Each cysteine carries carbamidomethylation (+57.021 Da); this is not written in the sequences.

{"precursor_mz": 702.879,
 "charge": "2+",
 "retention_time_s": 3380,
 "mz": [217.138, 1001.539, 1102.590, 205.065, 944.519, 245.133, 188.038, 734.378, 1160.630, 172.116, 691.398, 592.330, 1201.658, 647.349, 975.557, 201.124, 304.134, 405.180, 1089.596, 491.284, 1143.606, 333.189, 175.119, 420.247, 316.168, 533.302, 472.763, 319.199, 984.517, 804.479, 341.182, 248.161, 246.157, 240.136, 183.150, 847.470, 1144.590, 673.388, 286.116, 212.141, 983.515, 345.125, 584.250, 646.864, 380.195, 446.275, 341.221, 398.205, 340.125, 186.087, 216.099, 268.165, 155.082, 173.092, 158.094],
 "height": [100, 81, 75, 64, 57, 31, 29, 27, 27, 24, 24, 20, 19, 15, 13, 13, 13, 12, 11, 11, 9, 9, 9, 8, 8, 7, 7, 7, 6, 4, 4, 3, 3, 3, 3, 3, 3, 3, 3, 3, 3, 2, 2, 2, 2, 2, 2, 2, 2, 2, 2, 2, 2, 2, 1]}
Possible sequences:
- MIANGNIVTATATK 0.99
Formula: C59H105N17O20S
Calculated mass: 1403.7442 Da
Bond coverage: 10 of 13
Neutral mass: 1403.743 Da
Stretches of unproven order: M1-I2, G5-N6, T13-K14
Peak labels:
mz,ion
248.161,y2
319.199,y3
420.247,y4
491.284,y5
592.330,y6
691.398,y7
804.479,y8
975.557,y10
1089.596,y11
1160.630,y12
245.133,b2
316.168,b3
673.388,y7-H2O
1143.606,y12-NH3
584.250,b6-NH3
217.138,a2
286.116,int NGN

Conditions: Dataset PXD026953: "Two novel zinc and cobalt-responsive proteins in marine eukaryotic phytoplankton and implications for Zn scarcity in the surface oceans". The sample: organism: Thalassiosira pseudonana; strain: CCMP1335; material: whole cells; treatment: cobalt added (no zinc); time: log phase; medium: EDTA-buffered trace metal seawater medium. The protein sample was treated with trypsin for digestion. These spectra were measured on Q Exactive.